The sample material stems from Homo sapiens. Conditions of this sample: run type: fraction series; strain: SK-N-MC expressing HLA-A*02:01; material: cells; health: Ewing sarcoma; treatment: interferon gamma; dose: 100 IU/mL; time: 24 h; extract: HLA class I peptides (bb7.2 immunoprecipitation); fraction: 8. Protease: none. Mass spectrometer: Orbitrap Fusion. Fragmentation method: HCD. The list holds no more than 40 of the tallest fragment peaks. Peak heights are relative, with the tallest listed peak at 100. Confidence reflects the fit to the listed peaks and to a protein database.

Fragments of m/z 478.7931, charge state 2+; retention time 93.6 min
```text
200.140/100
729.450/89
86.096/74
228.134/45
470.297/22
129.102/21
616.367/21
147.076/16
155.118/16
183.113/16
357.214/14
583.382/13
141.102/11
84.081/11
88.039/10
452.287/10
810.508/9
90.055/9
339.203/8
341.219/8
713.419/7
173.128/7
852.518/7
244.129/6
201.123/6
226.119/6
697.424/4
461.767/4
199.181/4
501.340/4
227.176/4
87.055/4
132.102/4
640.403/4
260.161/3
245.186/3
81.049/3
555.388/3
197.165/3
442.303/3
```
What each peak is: immonium K-NH3 = 84.081 | immonium L/I = 86.096 | a1 = 87.055 | immonium D = 88.039 | y1 = 90.055 | y2 = 147.076 | internal IL-CO = 199.181 | a2 = 200.140 | internal IL = 227.176 | b2 = 228.134 | internal DK = 244.129 | y3 = 260.161 | b3 = 341.219 | internal LDK = 357.214 | internal ILDK = 470.297 | y5 = 501.340 | y6 = 616.367 | b6 = 697.424 | y7 = 729.450 | b7 = 810.508
Peptide: NILDKLLGA [secure]
PTMs: none
Formula: C43H77N11O13
Error: +1.5 ppm
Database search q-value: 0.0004
Taxon: Homo sapiens
Observed mass: 955.572 Da
Residues whose order the peaks leave open: N1-I2, K5-L6